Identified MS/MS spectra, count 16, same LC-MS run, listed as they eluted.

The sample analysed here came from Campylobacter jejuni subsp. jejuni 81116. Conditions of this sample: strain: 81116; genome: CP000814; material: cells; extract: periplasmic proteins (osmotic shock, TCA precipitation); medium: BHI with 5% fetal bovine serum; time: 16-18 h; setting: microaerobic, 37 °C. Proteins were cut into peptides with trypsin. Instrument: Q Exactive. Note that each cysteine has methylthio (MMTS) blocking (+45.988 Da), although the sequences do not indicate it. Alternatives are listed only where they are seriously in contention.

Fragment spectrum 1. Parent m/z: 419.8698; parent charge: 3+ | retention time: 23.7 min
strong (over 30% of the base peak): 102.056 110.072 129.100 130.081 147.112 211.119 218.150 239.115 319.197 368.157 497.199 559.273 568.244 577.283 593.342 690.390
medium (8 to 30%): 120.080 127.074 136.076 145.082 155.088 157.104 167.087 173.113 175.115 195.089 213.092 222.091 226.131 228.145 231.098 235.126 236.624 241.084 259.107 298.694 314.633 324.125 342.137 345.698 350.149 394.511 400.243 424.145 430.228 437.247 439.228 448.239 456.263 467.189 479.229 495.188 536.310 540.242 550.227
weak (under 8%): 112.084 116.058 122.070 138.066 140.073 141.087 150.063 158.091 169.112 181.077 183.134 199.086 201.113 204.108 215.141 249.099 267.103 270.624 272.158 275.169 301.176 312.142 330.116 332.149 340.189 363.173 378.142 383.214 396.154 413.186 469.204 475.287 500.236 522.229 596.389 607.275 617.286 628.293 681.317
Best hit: THEEAIEETAK
Confidence in the match: 99%
Not ruled out: none close
Elemental formula: C52H84N14O22 | Bonds covered: 9 of 10 | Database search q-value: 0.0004 | Species: Campylobacter jejuni | Residues the ladder does not order: T1-H2
Marked peaks: 102.06 = imm. E, 110.07 = imm. H, 147.11 = y1, 211.12 = a2, 218.15 = y2, 231.10 = int ET, 239.12 = b2, 249.10 = b4++, 319.20 = y3, 350.15 = b3-H2O, 368.16 = b3, 378.14 = int HEE-H2O, 396.15 = int HEE, 430.23 = y4-H2O, 448.24 = y4, 467.19 = int HEEA, 469.20 = a4, 497.20 = b4, 540.24 = a5, 550.23 = b5-H2O, 559.27 = y5-H2O, 568.24 = b5, 577.28 = y5, 681.32 = b6

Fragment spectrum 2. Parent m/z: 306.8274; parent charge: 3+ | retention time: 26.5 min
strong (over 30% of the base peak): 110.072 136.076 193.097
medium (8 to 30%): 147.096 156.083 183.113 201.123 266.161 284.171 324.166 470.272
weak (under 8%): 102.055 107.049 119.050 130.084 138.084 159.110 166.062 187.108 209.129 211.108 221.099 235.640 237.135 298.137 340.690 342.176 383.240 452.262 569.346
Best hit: GYEVSVHK
Confidence in the match: 98%
Not ruled out: none close
Elemental formula: C41H63N11O13 | Bonds covered: 3 of 7 | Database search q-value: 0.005 | Residues the ladder does not order: G1-V4, H7-K8
Marked peaks: 102.06 = imm. E, 110.07 = imm. H, 130.08 = y1-NH3, 136.08 = imm. Y, 187.11 = int VS, 193.10 = a2, 235.64 = y4++, 237.14 = int VH, 266.16 = y2-H2O, 284.17 = y2, 324.17 = int SVH, 340.69 = y6-H2O++, 383.24 = y3, 452.26 = y4-H2O, 470.27 = y4

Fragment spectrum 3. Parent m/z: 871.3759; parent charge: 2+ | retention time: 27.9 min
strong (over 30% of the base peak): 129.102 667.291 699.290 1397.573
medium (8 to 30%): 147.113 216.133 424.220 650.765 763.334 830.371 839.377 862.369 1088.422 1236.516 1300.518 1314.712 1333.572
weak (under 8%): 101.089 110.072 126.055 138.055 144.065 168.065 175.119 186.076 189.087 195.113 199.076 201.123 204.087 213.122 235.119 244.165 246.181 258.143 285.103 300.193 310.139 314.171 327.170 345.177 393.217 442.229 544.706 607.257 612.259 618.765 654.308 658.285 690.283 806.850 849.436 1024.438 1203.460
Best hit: ESKPPDSSKDECM(ox)VK
Confidence in the match: 99%
Not ruled out: none close
Elemental formula: C69H116N18O28S3 | Bonds covered: 9 of 14 | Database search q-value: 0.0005 | Species: Bos taurus | Residues the ladder does not order: S7-C12
Marked peaks: 129.10 = y1-H2O, 147.11 = y1, 189.09 = a2, 195.11 = int PP, 216.13 = int SK, 246.18 = y2, 310.14 = int PPD, 327.17 = b3-H2O, 345.18 = b3, 393.22 = y3, 424.22 = b4-H2O, 442.23 = b4, 607.26 = y5-CH4SO, 618.77 = y11-CH4SO++, 650.77 = y11++, 654.31 = b6, 667.29 = y12-CH4SO++, 690.28 = y12-H2O++, 699.29 = y12++, 763.33 = y13++, 806.85 = y14++, 839.38 = precursor-CH4SO++, 862.37 = precursor-H2O++, 1024.44 = y9-CH4SO, 1203.46 = y10, 1236.52 = y11-CH4SO, 1300.52 = y11, 1333.57 = y12-CH4SO, 1397.57 = y12

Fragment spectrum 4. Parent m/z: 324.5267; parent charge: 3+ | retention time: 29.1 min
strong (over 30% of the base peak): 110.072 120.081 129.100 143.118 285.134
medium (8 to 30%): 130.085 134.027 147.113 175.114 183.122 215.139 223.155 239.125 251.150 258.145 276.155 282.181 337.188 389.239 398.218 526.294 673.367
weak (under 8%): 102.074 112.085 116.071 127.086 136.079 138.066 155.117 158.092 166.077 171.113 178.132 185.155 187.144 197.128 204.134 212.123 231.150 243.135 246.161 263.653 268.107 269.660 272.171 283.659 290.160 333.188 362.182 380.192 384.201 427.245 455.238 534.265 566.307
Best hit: KAVFHLEK
Confidence in the match: 99%
Not ruled out: none close
Elemental formula: C46H74N12O11 | Bonds covered: 5 of 7 | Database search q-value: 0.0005 | Species: Campylobacter jejuni | Residues the ladder does not order: K1-V3
Marked peaks: 110.07 = imm. H, 120.08 = imm. F, 130.09 = y1-NH3, 143.12 = int AV-CO, 147.11 = y1, 171.11 = int AV, 215.14 = int LE-CO, 223.16 = int HL-CO, 243.14 = int LE, 251.15 = int HL, 258.15 = y2-H2O, 263.65 = y4++, 276.16 = y2, 282.18 = b3-NH3, 283.66 = b5-NH3++, 285.13 = int FH, 337.19 = y5++, 362.18 = int HLE-H2O, 380.19 = int HLE, 384.20 = int VFH, 389.24 = y3, 398.22 = int FHL, 455.24 = int AVFH, 526.29 = y4, 566.31 = b5-NH3, 673.37 = y5

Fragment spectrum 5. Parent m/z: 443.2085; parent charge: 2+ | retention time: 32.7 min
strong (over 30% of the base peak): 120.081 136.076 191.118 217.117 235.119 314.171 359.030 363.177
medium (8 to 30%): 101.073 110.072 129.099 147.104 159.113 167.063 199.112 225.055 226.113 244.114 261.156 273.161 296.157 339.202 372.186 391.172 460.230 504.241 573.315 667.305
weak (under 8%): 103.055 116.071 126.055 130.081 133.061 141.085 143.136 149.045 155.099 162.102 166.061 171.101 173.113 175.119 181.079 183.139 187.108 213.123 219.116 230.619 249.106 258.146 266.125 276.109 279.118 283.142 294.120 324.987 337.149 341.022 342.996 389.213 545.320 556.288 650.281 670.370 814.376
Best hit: AFYDQNK
Confidence in the match: 99%
Not ruled out: none close
Elemental formula: C40H56N10O13 | Bonds covered: 5 of 6 | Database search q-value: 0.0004 | Species: Campylobacter jejuni | Residues the ladder does not order: N6-K7
Marked peaks: 120.08 = imm. F, 136.08 = imm. Y, 191.12 = a2, 219.12 = b2, 244.11 = y4-NH3++, 261.16 = y2, 372.19 = y3-NH3, 389.21 = y3, 504.24 = y4, 650.28 = y5-NH3, 667.31 = y5, 814.38 = y6

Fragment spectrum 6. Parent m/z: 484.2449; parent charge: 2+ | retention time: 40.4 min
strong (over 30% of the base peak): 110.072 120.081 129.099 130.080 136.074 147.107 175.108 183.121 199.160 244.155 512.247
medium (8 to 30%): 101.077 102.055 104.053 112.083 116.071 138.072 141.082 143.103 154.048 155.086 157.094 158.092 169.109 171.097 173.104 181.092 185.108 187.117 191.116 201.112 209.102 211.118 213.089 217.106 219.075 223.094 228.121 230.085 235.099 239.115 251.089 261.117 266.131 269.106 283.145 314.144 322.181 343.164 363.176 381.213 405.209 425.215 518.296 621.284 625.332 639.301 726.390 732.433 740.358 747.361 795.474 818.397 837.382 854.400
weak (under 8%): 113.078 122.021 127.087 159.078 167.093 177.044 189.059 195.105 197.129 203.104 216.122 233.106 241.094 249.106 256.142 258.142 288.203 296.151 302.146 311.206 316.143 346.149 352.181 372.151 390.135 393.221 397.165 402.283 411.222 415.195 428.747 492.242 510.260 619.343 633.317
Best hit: LNDLSYSR
Confidence in the match: 90%
Not ruled out: none close
Elemental formula: C41H66N12O15 | Bonds covered: 5 of 7 | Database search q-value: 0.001 | Species: Campylobacter jejuni | Residues the ladder does not order: Y6-R8
Marked peaks: 136.07 = imm. Y, 158.09 = y1-NH3, 343.16 = b3, 425.22 = y3, 512.25 = y4, 625.33 = y5, 740.36 = y6, 837.38 = y7-NH3, 854.40 = y7

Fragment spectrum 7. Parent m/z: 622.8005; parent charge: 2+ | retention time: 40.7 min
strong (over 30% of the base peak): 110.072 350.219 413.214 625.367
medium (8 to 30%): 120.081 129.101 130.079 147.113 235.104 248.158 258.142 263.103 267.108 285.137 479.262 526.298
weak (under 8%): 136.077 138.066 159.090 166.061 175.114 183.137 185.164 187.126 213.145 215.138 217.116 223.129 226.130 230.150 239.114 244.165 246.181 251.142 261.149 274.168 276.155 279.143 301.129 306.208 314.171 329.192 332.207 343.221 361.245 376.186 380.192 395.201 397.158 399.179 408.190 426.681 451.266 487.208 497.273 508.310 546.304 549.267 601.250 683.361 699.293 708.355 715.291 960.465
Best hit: FHNYHWNVK
Confidence in the match: 99%
Not ruled out: none close
Elemental formula: C60H77N17O13 | Bonds covered: 7 of 8 | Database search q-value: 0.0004 | Species: Campylobacter jejuni | Residues the ladder does not order: W6-N7
Marked peaks: 110.07 = imm. H, 120.08 = imm. F, 129.10 = y1-H2O, 136.08 = imm. Y, 147.11 = y1, 159.09 = imm. W, 246.18 = y2, 285.14 = b2, 399.18 = b3, 546.30 = y4, 549.27 = y8++, 683.36 = y5, 699.29 = b5, 960.47 = y7

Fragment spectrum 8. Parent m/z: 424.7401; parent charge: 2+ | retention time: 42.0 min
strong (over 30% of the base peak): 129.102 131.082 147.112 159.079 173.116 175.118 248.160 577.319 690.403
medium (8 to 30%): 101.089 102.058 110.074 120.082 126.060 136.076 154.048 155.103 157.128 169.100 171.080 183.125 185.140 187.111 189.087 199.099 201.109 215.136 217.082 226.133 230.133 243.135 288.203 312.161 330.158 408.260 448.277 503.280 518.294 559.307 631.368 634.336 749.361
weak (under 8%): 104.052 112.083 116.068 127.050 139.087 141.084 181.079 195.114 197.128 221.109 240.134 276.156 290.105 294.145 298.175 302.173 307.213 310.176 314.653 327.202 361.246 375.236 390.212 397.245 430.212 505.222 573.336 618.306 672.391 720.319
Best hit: SALESITK
Confidence in the match: 99%
Not ruled out: none close
Elemental formula: C36H65N9O14 | Bonds covered: 6 of 7 | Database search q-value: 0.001 | Species: Campylobacter jejuni | Residues the ladder does not order: S1-A2
Marked peaks: 129.10 = y1-H2O, 131.08 = a2, 147.11 = y1, 159.08 = b2, 248.16 = y2, 302.17 = int SIT, 361.25 = y3, 448.28 = y4, 559.31 = y5-H2O, 577.32 = y5, 672.39 = y6-H2O, 690.40 = y6

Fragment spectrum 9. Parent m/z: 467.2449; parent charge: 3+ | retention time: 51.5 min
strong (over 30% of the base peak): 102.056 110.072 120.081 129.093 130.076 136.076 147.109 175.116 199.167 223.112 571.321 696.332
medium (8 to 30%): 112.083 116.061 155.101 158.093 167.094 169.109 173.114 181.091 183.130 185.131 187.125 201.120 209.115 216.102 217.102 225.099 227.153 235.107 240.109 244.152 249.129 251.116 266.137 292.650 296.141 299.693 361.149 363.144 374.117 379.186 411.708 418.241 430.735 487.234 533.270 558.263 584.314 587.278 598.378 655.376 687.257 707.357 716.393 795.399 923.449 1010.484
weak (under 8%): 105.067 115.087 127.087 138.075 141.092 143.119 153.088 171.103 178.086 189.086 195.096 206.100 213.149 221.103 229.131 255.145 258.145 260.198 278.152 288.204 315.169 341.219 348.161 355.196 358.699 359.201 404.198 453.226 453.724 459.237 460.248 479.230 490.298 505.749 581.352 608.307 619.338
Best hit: IIYSQVYDKDR
Confidence in the match: 99%
Not ruled out: none close
Elemental formula: C63H98N16O20 | Bonds covered: 8 of 10 | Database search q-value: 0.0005 | Residues the ladder does not order: K9-D10
Marked peaks: 136.08 = imm. Y, 158.09 = y1-NH3, 175.12 = y1, 418.24 = y3, 453.23 = y7-H2O++, 453.72 = y7-NH3++, 505.75 = y8++, 533.27 = y4, 587.28 = y9++, 696.33 = y5, 795.40 = y6, 923.45 = y7, 1010.48 = y8

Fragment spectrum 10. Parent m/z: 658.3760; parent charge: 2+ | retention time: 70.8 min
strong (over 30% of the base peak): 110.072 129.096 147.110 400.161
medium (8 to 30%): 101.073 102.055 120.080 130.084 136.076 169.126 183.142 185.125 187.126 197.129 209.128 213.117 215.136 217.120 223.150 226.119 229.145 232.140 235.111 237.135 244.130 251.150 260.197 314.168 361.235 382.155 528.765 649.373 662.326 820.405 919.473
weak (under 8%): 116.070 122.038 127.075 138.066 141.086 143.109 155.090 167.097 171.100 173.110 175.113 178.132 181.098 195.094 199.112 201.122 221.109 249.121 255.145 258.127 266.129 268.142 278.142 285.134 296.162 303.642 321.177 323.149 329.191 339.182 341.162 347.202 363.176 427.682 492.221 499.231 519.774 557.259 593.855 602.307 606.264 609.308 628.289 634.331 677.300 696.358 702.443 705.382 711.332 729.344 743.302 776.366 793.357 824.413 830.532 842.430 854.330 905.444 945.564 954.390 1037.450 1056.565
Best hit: ELQDKDLITLK
Confidence in the match: 90%
Not ruled out: none close
Elemental formula: C58H102N14O20 | Bonds covered: 7 of 10 | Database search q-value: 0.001 | Species: Campylobacter jejuni | Residues the ladder does not order: L2-Q3, I8-T9, L10-K11
Marked peaks: 102.06 = a1, 130.08 = y1-NH3, 215.14 = a2, 260.20 = y2, 519.77 = b9-H2O++, 593.86 = y10++, 649.37 = precursor-H2O++, 702.44 = y6, 711.33 = b6-H2O, 729.34 = b6, 824.41 = b7-H2O, 830.53 = y7, 842.43 = b7, 945.56 = y8, 1056.57 = b9

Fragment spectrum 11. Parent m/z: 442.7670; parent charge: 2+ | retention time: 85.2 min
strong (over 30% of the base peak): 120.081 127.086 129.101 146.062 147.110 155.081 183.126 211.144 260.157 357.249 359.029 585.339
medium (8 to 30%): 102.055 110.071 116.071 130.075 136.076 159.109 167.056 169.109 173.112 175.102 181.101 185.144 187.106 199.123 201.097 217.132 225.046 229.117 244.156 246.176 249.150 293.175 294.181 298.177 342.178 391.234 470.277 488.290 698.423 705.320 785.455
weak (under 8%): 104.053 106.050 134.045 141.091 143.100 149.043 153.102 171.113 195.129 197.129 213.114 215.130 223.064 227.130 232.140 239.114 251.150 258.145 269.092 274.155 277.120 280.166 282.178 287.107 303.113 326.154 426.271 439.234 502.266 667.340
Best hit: VSLPMPIK
Confidence in the match: 99%
Not ruled out: none close
Elemental formula: C41H73N9O10S | Bonds covered: 6 of 7 | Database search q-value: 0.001 | Species: Campylobacter jejuni | Residues the ladder does not order: P6-I7
Marked peaks: 104.05 = imm. M, 129.10 = y1-H2O, 147.11 = y1, 159.11 = a2, 187.11 = b2, 282.18 = b3-H2O, 293.18 = y5++, 357.25 = y3, 470.28 = y4-H2O, 488.29 = y4, 585.34 = y5, 698.42 = y6, 785.46 = y7

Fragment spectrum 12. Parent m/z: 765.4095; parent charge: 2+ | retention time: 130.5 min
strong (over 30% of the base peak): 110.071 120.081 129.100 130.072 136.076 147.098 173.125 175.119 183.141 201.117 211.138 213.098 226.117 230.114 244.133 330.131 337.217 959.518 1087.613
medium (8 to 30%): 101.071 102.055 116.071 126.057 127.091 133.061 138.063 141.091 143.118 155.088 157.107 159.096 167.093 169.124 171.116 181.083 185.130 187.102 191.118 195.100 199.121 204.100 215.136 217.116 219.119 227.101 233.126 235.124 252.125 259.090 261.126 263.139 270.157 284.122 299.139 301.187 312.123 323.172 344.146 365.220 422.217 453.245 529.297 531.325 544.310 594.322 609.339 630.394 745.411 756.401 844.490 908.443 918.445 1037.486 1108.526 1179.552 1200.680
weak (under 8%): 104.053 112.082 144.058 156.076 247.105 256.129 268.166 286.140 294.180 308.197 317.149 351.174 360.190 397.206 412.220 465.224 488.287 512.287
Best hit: EEAIKDVDVSGVLR
Confidence in the match: 99%
Not ruled out: none close
Elemental formula: C65H112N18O24 | Bonds covered: 8 of 13 | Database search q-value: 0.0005 | Species: Campylobacter jejuni | Residues the ladder does not order: V7-D8, S10-L13
Marked peaks: 102.06 = a1, 157.11 = y1-H2O, 175.12 = y1, 259.09 = b2, 312.12 = b3-H2O, 330.13 = b3, 531.33 = y5, 544.31 = y10++, 630.39 = y6, 756.40 = precursor-H2O++, 844.49 = y8, 959.52 = y9, 1087.61 = y10

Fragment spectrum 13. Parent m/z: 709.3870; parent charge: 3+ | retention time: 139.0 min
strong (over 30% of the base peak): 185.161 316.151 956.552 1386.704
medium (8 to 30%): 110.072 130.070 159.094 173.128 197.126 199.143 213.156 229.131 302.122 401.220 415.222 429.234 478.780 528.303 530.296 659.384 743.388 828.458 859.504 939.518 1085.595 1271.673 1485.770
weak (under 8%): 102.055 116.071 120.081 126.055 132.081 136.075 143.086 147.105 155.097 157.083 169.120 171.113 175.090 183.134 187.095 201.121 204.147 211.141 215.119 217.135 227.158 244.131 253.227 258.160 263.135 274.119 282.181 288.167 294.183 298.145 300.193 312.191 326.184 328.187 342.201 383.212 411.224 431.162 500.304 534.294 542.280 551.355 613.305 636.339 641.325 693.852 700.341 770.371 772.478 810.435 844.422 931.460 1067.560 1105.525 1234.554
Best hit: VISDLIVDWEPSIENLRK
Confidence in the match: 99%
Not ruled out: none close
Elemental formula: C96H156N24O30 | Bonds covered: 10 of 17 | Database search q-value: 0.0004 | Residues the ladder does not order: V1-S3, S12-I13, E14-K18
Marked peaks: 102.06 = imm. E, 159.09 = imm. W, 282.18 = b3-H2O, 300.19 = b3, 316.15 = int ISD, 328.19 = int IVD, 342.20 = int DLI, 415.22 = b4, 429.23 = int ISDL, 478.78 = y8++, 528.30 = b5, 534.29 = y9-H2O++, 636.34 = y10++, 659.38 = y5, 693.85 = y11++, 743.39 = y12++, 859.50 = y7, 939.52 = y8-NH3, 956.55 = y8, 1085.60 = y9, 1271.67 = y10, 1386.70 = y11, 1485.77 = y12

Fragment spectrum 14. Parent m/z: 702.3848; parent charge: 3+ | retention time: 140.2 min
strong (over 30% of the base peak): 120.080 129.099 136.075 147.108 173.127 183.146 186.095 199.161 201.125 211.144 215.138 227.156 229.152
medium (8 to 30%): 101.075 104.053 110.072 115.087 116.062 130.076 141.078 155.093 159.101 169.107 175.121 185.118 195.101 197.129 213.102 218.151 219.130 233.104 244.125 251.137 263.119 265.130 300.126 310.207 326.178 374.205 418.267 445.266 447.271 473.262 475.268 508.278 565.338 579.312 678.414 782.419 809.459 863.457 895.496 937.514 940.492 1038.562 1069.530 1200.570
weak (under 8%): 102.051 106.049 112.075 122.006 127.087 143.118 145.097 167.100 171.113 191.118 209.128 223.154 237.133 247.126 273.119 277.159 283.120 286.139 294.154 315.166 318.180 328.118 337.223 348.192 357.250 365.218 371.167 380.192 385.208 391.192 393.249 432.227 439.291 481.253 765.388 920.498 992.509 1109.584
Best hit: ANNASKPVITATQMLFSLAK
Confidence in the match: 99%
Not ruled out: none close
Elemental formula: C93H157N25O28S | Bonds covered: 12 of 19 | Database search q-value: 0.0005 | Species: Campylobacter jejuni | Residues the ladder does not order: A1-N3, S5-V8, S17-L18, A19-K20
Marked peaks: 104.05 = imm. M, 120.08 = imm. F, 201.13 = y2-NH3, 218.15 = y2, 300.13 = b3, 371.17 = b4, 418.27 = y4, 565.34 = y5, 678.41 = y6, 765.39 = b8-NH3, 782.42 = b8, 809.46 = y7, 895.50 = b9, 920.50 = y8-NH3, 937.51 = y8, 1038.56 = y9, 1109.58 = y10

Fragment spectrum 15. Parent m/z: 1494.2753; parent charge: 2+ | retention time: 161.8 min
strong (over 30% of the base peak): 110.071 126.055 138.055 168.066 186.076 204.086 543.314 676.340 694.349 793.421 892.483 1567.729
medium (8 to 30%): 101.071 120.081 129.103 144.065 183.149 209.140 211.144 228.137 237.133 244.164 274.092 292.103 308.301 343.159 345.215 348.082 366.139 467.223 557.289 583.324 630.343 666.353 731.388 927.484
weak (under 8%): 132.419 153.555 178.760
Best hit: NIDLTHVVINNFIYGLTNSQTSPTTPK
Confidence in the match: 90%
Not ruled out: none close
Elemental formula: C133H211N35O43 | Bonds covered: 12 of 26 | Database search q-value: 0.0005 | Species: Campylobacter jejuni | Residues the ladder does not order: N1-I2, L4-T5, I9-Y14, G15-Q20, P23-T24, P26-K27
Marked peaks: 101.07 = imm. Q, 110.07 = imm. H, 120.08 = imm. F, 129.10 = y1-H2O, 209.14 = int HV-CO, 228.14 = b2, 237.13 = int HV, 244.16 = y2, 343.16 = b3, 345.22 = y3, 467.22 = int DLTH, 543.31 = y5, 557.29 = b5, 630.34 = y6, 666.35 = y13++, 676.34 = b6-H2O, 694.35 = b6, 731.39 = y7, 793.42 = b7, 892.48 = b8

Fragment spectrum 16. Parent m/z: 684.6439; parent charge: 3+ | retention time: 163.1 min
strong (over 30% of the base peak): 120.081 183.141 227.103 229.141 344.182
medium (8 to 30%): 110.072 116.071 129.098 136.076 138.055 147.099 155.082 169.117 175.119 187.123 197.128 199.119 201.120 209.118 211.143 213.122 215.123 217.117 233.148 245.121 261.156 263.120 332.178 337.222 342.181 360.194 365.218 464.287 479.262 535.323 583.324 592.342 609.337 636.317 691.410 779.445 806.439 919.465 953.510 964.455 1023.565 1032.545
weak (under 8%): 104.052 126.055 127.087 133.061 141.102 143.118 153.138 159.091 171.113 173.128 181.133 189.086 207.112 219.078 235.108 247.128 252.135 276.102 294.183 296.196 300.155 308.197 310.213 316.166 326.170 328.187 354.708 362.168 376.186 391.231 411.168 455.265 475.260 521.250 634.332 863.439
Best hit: AM(ox)GYSEDDTLFDVLFANK
Confidence in the match: 90%
Not ruled out: none close
Elemental formula: C91H134N20O32S | Bonds covered: 8 of 17 | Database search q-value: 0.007 | Species: Campylobacter jejuni | Residues the ladder does not order: A1-M2, Y4-L10, F15-A16, N17-K18
Marked peaks: 104.05 = imm. M, 120.08 = imm. F, 136.08 = imm. Y, 155.08 = b2-CH4SO, 219.08 = b2, 261.16 = y2, 276.10 = b3, 328.19 = int DVL, 362.17 = int FDV, 376.19 = int LFD, 479.26 = y4, 592.34 = y5, 691.41 = y6, 806.44 = y7, 953.51 = y8